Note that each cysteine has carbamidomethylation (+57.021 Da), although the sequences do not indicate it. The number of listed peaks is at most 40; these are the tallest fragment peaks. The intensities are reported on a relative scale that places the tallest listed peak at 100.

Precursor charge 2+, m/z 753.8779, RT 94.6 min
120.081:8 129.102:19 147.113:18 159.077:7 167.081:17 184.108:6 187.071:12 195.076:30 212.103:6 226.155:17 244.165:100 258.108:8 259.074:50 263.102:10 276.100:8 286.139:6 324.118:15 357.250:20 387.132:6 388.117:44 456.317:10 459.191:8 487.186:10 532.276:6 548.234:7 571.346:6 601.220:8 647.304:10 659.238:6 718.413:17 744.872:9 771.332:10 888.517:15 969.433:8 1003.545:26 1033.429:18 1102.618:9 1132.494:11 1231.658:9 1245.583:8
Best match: QM[Oxidation]EVDGIFDVLPK
Chance of being right: 99%
Modified residues: oxidation on M2; Calculated mass: 1505.7436 Da; Matched intensity: 77%; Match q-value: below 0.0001; Species: Streptococcus mutans; Measured neutral mass: 1505.741 Da; Stretches of unproven order: Q1-M2, G6-I7
Annotated peaks: [(147.113, "y1"), (244.165, "y2"), (357.250, "y3"), (456.317, "y4"), (571.346, "y5"), (718.413, "y6"), (888.517, "y8"), (1003.545, "y9"), (1102.618, "y10"), (1231.658, "y11"), (276.100, "b2"), (129.102, "y1-H2O"), (226.155, "y2-H2O"), (212.103, "b2-CH4SO"), (259.074, "b2-NH3"), (387.132, "b3-H2O"), (388.117, "b3-NH3"), (487.186, "b4-NH3"), (659.238, "b6-NH3"), (771.332, "b7-H2O"), (1033.429, "b9-H2O"), (1132.494, "b10-H2O"), (1245.583, "b11-H2O"), (744.872, "parent-H2O++"), (263.102, "internal-FD"), (286.139, "internal-DGI"), (120.081, "F immonium")]

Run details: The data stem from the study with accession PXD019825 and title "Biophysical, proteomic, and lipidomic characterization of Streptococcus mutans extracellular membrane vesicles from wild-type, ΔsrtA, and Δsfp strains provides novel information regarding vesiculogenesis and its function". Sample organism: Streptococcus mutans serotype C. The sample: material: cytoplasmic membrane; medium: Terleckyj defined medium; genotype: srtA deletion. Proteins were digested with trypsin. Spectra were acquired on Q Exactive HF.